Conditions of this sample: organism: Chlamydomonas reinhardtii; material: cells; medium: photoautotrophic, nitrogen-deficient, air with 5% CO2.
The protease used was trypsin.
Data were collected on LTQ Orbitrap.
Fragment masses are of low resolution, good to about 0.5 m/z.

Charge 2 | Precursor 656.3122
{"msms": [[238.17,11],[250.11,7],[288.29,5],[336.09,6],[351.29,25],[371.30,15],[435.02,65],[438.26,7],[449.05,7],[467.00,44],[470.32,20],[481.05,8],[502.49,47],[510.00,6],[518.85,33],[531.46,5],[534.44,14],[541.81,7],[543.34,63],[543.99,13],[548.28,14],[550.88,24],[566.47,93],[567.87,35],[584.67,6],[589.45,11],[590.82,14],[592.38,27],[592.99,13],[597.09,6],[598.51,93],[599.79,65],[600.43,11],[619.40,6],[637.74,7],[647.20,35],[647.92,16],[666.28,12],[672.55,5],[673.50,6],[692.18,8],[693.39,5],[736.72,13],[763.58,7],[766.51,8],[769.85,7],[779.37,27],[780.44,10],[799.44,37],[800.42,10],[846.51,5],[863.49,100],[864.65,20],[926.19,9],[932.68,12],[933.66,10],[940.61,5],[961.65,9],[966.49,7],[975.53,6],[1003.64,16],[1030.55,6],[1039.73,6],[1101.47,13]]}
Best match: LPAS[Phospho]PM[Oxidation]AIM[Oxidation]LR (prob. 99%)
Calculated monoisotopic mass: 1310.6128 Da | Mass error: -2.2 ppm | Intensity explained: 42% | Bond coverage: 9 of 10 | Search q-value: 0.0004
Annotation:
mz,ion
288.29,y2
435.02,y3
548.28,y4
619.40,y5
766.51,y6
863.49,y7
1030.55,y8
1101.47,y9
599.79,y10 2+
449.05,b4
846.51,y7-NH3
467.00,y8-H3PO4 2+
1003.64,y9-H3PO4
502.49,y9-H3PO4 2+
351.29,b4-H3PO4
666.28,b7-H3PO4
779.37,b8-H3PO4
1039.73,b10-H3PO4
647.20,precursor-H2O 2+
780.44,b8-H3PO4 M+1
864.65,y7 M+1